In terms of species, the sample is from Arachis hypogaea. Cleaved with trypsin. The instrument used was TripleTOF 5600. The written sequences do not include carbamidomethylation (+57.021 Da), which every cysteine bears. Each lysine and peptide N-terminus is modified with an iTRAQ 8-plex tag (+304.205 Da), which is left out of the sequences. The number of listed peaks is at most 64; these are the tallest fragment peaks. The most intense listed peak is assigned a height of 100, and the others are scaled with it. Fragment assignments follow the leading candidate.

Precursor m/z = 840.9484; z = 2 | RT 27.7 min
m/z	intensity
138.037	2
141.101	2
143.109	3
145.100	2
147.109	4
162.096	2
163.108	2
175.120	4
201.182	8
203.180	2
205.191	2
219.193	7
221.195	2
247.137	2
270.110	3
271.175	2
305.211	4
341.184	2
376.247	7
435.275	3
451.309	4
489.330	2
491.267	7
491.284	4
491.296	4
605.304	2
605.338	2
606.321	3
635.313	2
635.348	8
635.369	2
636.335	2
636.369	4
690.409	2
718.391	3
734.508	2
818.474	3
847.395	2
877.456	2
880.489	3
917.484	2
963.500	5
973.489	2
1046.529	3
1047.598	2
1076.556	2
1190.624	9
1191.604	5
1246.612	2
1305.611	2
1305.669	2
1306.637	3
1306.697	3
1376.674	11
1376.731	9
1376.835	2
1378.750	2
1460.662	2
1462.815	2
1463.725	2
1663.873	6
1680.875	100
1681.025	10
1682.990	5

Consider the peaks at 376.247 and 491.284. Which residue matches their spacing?
That is a gap of 115.037, so it matches aspartate (D) (residue mass 115.027).

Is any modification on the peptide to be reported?
No, none.

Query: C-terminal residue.
R (arginine).

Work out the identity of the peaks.
  175.120 y1 +R
  435.275 y3 +FI
  635.348 y5 +AE
  963.500 y8 +VND
  1076.556 y9 +I
  1190.624 y10 +N
  1305.669 y11 +D
  376.247 b1 +A
  491.284 b2 +D
  718.391 b4 +NI
  1046.529 b7 +VND
  1246.612 b9 +AE
  271.175 y2-NH3
  847.395 y7-NH3
  1376.674 b10-NH3
  690.409 a4
  1680.875 precursor
  305.211 tag ion

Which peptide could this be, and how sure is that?
* ADNIVNDAEFIR	99%

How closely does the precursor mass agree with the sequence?
The expected m/z is 840.9466, making the error +2.2 ppm.

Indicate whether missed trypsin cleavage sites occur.
The peptide contains none.